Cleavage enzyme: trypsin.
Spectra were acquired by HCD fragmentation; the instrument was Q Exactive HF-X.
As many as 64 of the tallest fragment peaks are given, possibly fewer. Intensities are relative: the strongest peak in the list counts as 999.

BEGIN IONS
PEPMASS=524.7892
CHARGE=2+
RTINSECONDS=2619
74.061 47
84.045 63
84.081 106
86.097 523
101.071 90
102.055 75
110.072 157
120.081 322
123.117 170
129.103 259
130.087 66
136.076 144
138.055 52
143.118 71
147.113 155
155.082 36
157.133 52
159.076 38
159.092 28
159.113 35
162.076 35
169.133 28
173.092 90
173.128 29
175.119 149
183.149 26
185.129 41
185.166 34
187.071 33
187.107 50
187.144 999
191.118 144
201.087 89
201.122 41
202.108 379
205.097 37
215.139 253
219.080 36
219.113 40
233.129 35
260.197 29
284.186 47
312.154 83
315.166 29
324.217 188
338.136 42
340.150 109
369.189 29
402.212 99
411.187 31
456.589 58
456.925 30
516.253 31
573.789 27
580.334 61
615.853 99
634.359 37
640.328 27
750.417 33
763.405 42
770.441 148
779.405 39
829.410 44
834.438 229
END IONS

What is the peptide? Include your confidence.
1) TLAENM(ox)LLK (0.99)

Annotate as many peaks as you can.
187.144 a2; 86.097 immonium L/I; 129.103 y1-H2O; 215.139 b2; 834.438 y7; 147.113 y1; 770.441 y7-CH4SO; 84.081 immonium K-NH3; 102.055 immonium E; 130.087 y1-NH3; 84.045 immonium E-H2O; 74.061 a1; 763.405 y6; 634.359 y5; 260.197 y2

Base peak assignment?
Identity of m/z 187.144: a2 - the first 2 residues (TL), charge 1+, minus CO.

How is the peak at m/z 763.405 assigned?
The peak at m/z 763.405 is the ion y6, which here means the last 6 residues (ENMLLK), charge 1+.

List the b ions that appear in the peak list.
b2.